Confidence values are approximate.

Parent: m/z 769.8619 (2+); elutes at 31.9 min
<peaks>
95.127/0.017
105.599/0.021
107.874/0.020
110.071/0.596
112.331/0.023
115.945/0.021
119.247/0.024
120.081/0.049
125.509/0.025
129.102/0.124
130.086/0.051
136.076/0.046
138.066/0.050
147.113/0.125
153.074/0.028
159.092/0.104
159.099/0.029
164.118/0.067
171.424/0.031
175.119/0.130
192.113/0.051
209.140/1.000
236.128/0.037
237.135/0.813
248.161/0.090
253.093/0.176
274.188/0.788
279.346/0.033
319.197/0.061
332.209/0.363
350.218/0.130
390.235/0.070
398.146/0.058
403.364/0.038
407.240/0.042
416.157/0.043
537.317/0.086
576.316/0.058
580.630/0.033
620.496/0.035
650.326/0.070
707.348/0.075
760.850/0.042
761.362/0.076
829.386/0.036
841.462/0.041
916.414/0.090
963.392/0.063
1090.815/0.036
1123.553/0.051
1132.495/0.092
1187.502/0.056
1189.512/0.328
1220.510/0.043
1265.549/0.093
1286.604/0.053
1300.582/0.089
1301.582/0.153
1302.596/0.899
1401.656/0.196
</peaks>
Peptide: HDYNQFSAWAATK
Assignment confidence: probable
Mods: none
Molecular formula: C70H95N19O21
Monoisotopic mass: 1537.6950 Da
Precursor mass error: +9.3 ppm
Share of listed intensity explained: 23%
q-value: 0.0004
Fragment ions:
- y(1)+, 147.113
- y(2)+, 248.161
- y(3)+, 319.197
- y(4)+, 390.235
- y(5)+, 576.316
- y(10)+, 1123.553
- b(2)+, 253.093
- b(3)+, 416.157
- b(8)+, 963.392
- b(10)+, 1220.510
- y(1)-H2O+, 129.102
- y(1)-NH3+, 130.086
- b(3)-H2O+, 398.146
- p-H2O++, 760.850
- imm(H), 110.071
- imm(F), 120.081
- imm(Y), 136.076
- imm(W), 159.092

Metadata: Sample: Prevotella intermedia ATCC 25611 = DSM 20706. Experimental condition: strain: ATCC 25611. The sample was digested using trypsin. Acquired on Orbitrap Fusion Lumos.